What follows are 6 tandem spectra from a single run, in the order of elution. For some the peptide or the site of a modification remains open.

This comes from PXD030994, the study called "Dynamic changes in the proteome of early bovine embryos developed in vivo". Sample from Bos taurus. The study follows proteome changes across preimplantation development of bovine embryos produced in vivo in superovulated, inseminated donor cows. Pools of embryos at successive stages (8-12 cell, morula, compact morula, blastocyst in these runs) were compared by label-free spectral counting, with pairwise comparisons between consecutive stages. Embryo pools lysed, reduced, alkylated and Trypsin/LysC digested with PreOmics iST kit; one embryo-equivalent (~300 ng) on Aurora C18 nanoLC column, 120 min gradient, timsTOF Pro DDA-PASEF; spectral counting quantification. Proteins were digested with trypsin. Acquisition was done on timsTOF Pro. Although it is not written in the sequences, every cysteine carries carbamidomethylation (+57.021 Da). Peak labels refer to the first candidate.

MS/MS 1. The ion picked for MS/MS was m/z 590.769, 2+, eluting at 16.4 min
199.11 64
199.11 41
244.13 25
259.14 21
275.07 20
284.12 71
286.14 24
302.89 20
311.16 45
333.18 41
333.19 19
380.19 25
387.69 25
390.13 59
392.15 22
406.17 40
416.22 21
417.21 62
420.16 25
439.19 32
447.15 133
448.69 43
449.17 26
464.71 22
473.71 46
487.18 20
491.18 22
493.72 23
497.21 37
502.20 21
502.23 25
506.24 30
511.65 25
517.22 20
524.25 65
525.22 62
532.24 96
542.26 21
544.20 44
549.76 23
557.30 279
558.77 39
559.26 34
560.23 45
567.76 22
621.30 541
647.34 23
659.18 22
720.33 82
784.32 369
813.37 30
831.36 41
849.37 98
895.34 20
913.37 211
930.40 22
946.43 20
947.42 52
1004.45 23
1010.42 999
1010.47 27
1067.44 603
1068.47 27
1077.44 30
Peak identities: y4 at 524.25, y5 +P at 621.30, y5 2+ at 311.16, y6 +M[+31.9898] at 784.32, y7 +E at 913.37, y8 +P at 1010.42, y9 +G at 1067.44, b5 at 560.23, y2-NH3 at 259.14, y3-NH3 at 406.17, y4-H2O at 506.24, y5-CH4SO at 557.30, y6-CH4SO at 720.33, y8-CH4SO at 946.43, y8-NH3 2+ at 497.21, y9-H2O 2+ at 525.22, a5 at 532.24, p-CH4SO 2+ at 558.77, int. PT at 199.11, int. GPE at 284.12, int. PEM[+31.9898] at 390.13, int. PEM[+31.9898]P at 487.18, int. EM[+31.9898]PT at 491.18
Best candidate: IGPEM[+31.9898]PTM[+15.9949]TR (90%)
Elemental formula: C47H81N13O18S2
Bonds covered: 6 of 9
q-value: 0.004

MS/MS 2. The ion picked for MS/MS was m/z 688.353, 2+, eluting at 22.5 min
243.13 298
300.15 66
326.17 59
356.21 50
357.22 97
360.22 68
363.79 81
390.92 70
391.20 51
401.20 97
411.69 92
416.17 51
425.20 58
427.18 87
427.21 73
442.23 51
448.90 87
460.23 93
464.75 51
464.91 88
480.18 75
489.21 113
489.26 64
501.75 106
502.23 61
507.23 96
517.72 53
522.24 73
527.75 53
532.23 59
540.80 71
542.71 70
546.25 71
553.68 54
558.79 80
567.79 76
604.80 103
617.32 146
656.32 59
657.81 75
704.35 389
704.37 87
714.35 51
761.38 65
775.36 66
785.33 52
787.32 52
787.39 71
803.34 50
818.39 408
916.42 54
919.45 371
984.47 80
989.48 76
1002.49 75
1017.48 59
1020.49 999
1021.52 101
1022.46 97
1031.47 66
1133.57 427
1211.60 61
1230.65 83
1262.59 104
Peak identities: y4 at 360.22, y5 +E at 489.26, y6 +Q at 617.32, y7 +S at 704.37, y8 +N at 818.39, y9 +T at 919.45, y9 2+ at 460.23, y10 +T at 1020.49, y11 +I at 1133.57, y12 +E at 1262.59, b2 +IE at 243.13, b3 +I at 356.21, y10-H2O at 1002.49, y10-H2O 2+ at 501.75, y10-NH3 2+ at 502.23, y11-NH3 2+ at 558.79, b12-H2O at 1211.60, int. SQEA at 416.17
Best candidate: IEITTNSQEAAAK (99%)
Elemental formula: C57H98N16O23
Bonds covered: 9 of 12
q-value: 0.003
Protein's organism: Bos taurus

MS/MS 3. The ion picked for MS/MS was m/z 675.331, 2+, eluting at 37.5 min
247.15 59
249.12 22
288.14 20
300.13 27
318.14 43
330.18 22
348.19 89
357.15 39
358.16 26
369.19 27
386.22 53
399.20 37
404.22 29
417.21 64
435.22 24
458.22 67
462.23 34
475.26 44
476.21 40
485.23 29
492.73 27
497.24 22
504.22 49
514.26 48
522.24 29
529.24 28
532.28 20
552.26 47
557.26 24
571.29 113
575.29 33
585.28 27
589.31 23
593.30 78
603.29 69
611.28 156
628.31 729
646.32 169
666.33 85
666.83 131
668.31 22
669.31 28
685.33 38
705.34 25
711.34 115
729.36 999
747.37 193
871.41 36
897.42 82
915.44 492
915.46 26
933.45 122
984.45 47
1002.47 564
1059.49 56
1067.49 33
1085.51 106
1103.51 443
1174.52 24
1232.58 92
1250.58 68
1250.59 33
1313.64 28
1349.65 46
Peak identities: y4 at 404.22, y5 +A at 475.26, y6 +G at 532.28, y7 +G at 589.31, y8 +G at 646.32, y9 +T[-18.0106] at 729.36, y10 +W at 915.44, y10 2+ at 458.22, y11 +S at 1002.47, y12 +T at 1103.51, y12 2+ at 552.26, y13 +F at 1250.59, b2 +VF at 247.15, b3 +T at 348.19, b4 +S at 435.22, y6-H2O at 514.26, y7-H2O at 571.29, y8-H2O at 628.31, y9-H2O at 711.34, y10-H2O at 897.42, y11-H2O at 984.45, y11-H2O 2+ at 492.73, y12-H2O at 1085.51, y13-H2O at 1232.58, b3-H2O at 330.18, b4-H2O at 417.21, b5-H2O at 603.29, p-H2O 2+ at 666.33, p-NH3 2+ at 666.83, p at 1349.65, int. FT at 249.12, int. FTSW at 522.24
Best candidate: VFTSWT[-18.0106]GGGAAASR (15%); or VFTSWTGGGAAAS[-18.0106]R (15%)

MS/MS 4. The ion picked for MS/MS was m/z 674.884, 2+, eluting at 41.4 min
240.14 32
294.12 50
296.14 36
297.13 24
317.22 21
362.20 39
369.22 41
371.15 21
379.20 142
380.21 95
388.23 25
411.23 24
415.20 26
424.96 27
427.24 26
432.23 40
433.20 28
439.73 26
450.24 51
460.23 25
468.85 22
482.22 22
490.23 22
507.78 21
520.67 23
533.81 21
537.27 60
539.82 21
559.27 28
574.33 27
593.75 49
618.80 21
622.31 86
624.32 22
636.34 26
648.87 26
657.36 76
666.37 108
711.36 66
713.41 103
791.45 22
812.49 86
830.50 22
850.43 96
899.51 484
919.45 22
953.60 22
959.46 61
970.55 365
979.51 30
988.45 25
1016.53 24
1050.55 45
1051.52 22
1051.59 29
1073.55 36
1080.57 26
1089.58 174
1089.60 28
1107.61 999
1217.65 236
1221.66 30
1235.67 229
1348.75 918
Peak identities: y3 +GLK at 317.22, y7 at 713.41, y8 +V at 812.49, y9 +S at 899.51, y10 +A at 970.55, y11 +H at 1107.61, y12 +Q at 1235.67, b3 +IQH at 379.20, b4 +A at 450.24, b5 +S at 537.27, b6 +V at 636.34, b8 +VD at 850.43, b9 +S[-18.0106] at 919.45, b9 2+ at 460.23, b11 +LG at 1089.58, y11-H2O at 1089.60, y12-H2O at 1217.65, b4-H2O at 432.23, p-NH3 2+ at 666.37, p at 1348.75
Best candidate: IQHASVVDS[-18.0106]LGLK (85%)
Elemental formula: C60H101N17O18
Bonds covered: 10 of 12
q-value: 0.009
Protein's organism: Bos taurus

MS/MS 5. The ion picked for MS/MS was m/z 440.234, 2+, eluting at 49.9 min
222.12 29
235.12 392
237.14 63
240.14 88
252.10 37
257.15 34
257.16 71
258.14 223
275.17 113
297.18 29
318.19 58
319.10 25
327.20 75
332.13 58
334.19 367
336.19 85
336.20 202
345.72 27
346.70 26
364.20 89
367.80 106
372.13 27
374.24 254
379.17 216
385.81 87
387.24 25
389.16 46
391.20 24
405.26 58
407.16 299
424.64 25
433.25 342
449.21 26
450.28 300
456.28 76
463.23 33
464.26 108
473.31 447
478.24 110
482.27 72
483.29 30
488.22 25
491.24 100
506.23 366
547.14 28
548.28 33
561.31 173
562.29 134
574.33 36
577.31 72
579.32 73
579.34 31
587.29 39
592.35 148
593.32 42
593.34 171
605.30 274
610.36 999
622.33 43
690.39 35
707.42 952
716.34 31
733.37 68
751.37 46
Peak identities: y2 +QK at 275.17, y3 +V at 374.24, y4 +V at 473.31, y5 +H at 610.36, y6 +P at 707.42, b4 at 407.16, b5 +V at 506.23, b6 +V at 605.30, b7 +Q at 733.37, y2-H2O at 257.16, y2-NH3 at 258.14, y4-NH3 at 456.28, y5-NH3 at 593.34, y5-NH3 2+ at 297.18, y6-NH3 at 690.39, b4-H2O at 389.16, b5-H2O at 488.22, b6-H2O at 587.29, a4 at 379.17, a5 at 478.24, a6 at 577.31, int. PH at 235.12, int. VVQ at 327.20, int. PHV at 334.19, int. HVV at 336.20, int. PHVV at 433.25, int. DPHV at 449.21, int. HVVQ at 464.26, int. PHVVQ at 561.31
Best candidate: GDPHVVQK (99%)
Elemental formula: C38H62N12O12
Bonds covered: 6 of 7
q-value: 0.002

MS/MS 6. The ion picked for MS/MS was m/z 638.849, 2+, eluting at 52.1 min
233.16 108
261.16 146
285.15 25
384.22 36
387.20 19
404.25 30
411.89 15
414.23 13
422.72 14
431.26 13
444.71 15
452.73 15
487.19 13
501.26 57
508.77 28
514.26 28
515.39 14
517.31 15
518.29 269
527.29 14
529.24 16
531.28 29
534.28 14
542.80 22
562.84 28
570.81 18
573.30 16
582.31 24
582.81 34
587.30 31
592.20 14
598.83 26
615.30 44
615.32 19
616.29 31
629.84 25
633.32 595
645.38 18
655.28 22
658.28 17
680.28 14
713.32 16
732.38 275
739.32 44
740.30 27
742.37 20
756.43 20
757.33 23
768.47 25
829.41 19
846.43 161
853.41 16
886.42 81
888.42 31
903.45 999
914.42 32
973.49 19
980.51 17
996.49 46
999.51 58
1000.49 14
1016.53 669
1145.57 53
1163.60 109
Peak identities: y4 at 404.25, y5 +N at 518.29, y6 +N[+0.9840] at 633.32, y7 +V at 732.38, y8 +N at 846.43, y9 +G at 903.45, y10 +I at 1016.53, y10 2+ at 508.77, y11 +F at 1163.60, y11 2+ at 582.31, b2 +IF at 261.16, b4 +IG at 431.26, y5-NH3 at 501.26, y6-H2O at 615.30, y6-NH3 at 616.29, y8-NH3 at 829.41, y9-NH3 at 886.42, y10-NH3 at 999.51, y11-H2O 2+ at 573.30, b5-H2O at 527.29, b7-NH3 at 742.37, a2 at 233.16, p-H2O 2+ at 629.84, int. IGN at 285.15, y11 2+ iso1 at 582.81
Best candidate: IFIGNVN[+0.9840]NSGLK (99%)
Elemental formula: C57H93N15O18
Bonds covered: 8 of 11
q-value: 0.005
Protein's organism: Bos taurus